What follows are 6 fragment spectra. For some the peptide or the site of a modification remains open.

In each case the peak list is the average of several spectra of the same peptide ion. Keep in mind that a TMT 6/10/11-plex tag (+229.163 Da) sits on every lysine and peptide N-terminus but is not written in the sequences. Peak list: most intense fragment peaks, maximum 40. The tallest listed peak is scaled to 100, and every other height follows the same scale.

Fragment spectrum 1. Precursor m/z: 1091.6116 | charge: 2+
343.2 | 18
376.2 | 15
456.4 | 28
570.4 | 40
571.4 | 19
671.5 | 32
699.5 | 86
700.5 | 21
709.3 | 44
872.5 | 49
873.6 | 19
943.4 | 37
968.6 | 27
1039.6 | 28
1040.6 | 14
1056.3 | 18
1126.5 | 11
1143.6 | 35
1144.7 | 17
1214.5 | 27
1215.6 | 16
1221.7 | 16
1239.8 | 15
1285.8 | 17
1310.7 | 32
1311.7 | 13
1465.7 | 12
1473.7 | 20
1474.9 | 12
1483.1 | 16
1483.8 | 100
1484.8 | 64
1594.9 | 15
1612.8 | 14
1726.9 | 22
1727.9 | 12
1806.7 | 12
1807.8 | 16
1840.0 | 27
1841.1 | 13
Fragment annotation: 343.2 [b1]; 376.2 [y1]; 456.4 [b2]; 570.4 [b3]; 571.4 [b3+i]; 671.5 [a4]; 699.5 [b4]; 700.5 [b4+i]; 709.3 [y4]; 872.5 [y5]; 873.6 [y5+i]; 943.4 [y6]; 968.6 [b7]; 1039.6 [b8]; 1040.6 [b8+i]; 1056.3 [y7]; 1126.5 [b9 or y8-NH3]; 1143.6 [y8]; 1144.7 [y8+i]; 1214.5 [y9]; 1215.6 [y9+i]; 1221.7 [b10-H2O]; 1239.8 [b10]; 1285.8 [y10]; 1310.7 [b11]; 1311.7 [b11+i]; 1465.7 [y12-H2O]; 1473.7 [b12]; 1483.8 [y12]; 1484.8 [y12+i]; 1594.9 [y13-H2O]; 1612.8 [y13]; 1726.9 [y14]; 1727.9 [y14+i]; 1806.7 [b15]; 1807.8 [b15+i]; 1840.0 [y15]; 1841.1 [y15+i]
Proposed peptide: IINEPTAASLAYGFEK (almost certain, 99%)
Mods: only the fixed ones; Chemical formula: C95[13C]8H162N20[15N]2O29; Backbone bonds with an ion: 12 of 15

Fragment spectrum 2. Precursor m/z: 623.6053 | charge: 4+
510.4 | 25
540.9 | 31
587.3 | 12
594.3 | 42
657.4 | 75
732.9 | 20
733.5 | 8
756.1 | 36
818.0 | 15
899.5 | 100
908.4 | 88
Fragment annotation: 510.4 [y12-H2O(3+)]; 587.3 [y3-H2O]; 899.5 [b15-H2O(2+)]; 908.4 [b15(2+)]
Proposed peptide: FGIVEGLM[Oxidation]TTVHAITATQK (about even, 60%) / something else (about even, 40%)

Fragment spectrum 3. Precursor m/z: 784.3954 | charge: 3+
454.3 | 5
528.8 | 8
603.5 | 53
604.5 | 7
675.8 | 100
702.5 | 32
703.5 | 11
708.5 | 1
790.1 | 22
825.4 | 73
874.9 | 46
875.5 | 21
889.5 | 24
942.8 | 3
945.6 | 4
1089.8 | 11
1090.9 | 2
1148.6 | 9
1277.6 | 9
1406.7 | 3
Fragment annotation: 454.3 [b2]; 528.8 [b7-H2O(2+)]; 603.5 [y5]; 604.5 [y5+i]; 675.8 [b9(2+)]; 702.5 [y6]; 703.5 [y6+i]; 790.1 [b11(2+)]; 825.4 [b12(2+)]; 874.9 [b13(2+)]; 945.6 [b6]; 1148.6 [y10]; 1277.6 [y11]; 1406.7 [y12]
Proposed peptide: SHYLNTEEFIDAVADELR (highly likely, 90%)
Mods: only the fixed ones; Chemical formula: C101[13C]4H160N25[15N]O35; Backbone bonds with an ion: 8 of 17

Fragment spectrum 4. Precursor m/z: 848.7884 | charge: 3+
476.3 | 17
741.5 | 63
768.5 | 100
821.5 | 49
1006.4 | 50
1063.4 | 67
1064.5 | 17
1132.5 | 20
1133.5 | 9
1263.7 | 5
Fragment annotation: 476.3 [y4]; 741.5 [b13(2+)]; 768.5 [b6]; 821.5 [y7]; 1006.4 [y9]; 1063.4 [y10]; 1064.5 [y10+i]; 1132.5 [y11-H2O]; 1133.5 [y11-H2O+i]; 1263.7 [y12]
Proposed peptide: TVPAAVPAVVFLSGGQSEEEATR (highly likely, 90%)
Mods: only the fixed ones; Chemical formula: C109[13C]4H183N28[15N]O37; Backbone bonds with an ion: 6 of 22

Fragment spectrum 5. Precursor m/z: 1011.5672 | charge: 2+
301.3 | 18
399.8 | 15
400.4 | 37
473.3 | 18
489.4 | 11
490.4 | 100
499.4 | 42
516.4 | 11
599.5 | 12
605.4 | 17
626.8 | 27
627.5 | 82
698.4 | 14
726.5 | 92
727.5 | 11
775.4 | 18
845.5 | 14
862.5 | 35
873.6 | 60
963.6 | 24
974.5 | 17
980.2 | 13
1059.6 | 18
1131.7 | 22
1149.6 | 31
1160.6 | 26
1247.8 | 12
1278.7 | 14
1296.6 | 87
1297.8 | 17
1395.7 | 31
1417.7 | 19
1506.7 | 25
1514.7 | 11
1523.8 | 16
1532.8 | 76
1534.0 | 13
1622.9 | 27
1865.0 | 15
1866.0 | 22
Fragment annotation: 301.3 [b1]; 400.4 [b2]; 473.3 [y2-NH3 or y7-H2O(2+)]; 490.4 [y2]; 499.4 [b3]; 599.5 [a4]; 605.4 [y3]; 627.5 [b4]; 698.4 [a5 or y11(2+)]; 726.5 [b5]; 727.5 [b5+i]; 775.4 [y5]; 845.5 [a6 or y6-NH3]; 862.5 [y6]; 873.6 [b6]; 963.6 [y7]; 1059.6 [b8]; 1131.7 [y9-H2O]; 1149.6 [y9]; 1160.6 [b9]; 1247.8 [b10]; 1278.7 [y10-H2O]; 1296.6 [y10]; 1297.8 [y10+i]; 1395.7 [y11]; 1417.7 [b12]; 1506.7 [y12-NH3]; 1514.7 [b13-H2O]; 1523.8 [y12]; 1532.8 [b13]; 1534.0 [b13+i]; 1622.9 [y13]
Proposed peptide: AVVQVFEGTSGIDNK (almost certain, 99%)
Mods: only the fixed ones; Chemical formula: C84[13C]8H150N20[15N]2O28; Backbone bonds with an ion: 11 of 14

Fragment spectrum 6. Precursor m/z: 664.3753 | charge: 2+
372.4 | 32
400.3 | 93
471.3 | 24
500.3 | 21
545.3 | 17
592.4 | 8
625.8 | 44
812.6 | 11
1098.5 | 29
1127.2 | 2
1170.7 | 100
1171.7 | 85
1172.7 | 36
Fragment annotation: 372.4 [a2]; 400.3 [b2]; 471.3 [a3]; 545.3 [y4]
Proposed peptide: GLVHFQQNR (highly likely, 90%)
Mods: only the fixed ones; Chemical formula: C56[13C]4H95N18[15N]O15; Backbone bonds with an ion: 2 of 8

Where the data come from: Sample from Zea mays. Fragmentation: CID. The fragment scans are low resolution (about ±0.5 m/z).